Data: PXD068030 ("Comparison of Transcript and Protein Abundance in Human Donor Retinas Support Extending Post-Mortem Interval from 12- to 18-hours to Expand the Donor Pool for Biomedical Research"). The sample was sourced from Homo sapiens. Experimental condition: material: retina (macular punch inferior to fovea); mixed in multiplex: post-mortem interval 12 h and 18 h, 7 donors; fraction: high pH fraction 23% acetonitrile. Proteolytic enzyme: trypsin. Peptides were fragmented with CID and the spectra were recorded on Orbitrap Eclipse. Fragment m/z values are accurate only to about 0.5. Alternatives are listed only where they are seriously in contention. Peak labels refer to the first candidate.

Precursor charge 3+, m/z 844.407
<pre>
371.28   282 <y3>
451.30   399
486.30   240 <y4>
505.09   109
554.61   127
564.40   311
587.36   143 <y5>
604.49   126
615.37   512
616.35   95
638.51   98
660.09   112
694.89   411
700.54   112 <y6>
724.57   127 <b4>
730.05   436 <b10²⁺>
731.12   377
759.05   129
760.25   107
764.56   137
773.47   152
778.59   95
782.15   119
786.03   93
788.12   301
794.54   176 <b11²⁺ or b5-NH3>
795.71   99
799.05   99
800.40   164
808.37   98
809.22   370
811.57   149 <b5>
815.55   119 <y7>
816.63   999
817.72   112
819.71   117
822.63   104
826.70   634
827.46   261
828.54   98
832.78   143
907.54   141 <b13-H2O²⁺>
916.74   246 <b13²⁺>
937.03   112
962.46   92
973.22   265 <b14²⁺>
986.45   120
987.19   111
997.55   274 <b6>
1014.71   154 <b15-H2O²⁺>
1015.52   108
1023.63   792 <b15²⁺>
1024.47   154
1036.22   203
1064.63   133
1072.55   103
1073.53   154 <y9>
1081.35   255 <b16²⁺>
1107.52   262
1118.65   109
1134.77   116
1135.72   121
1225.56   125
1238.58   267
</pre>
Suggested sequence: (+304.21)-SAFNSWFENAEEDLTDPVR
Certainty: 90%
Modifications: a TMTpro tag on the N-terminus; Calculated monoisotopic mass: 2530.1937 Da; Intensity explained: 31%; Bond coverage: 9 of 18; Precursor neutral mass: 2530.199 Da; Order not shown by the fragments: S1-N4, F7-A10, P17-R19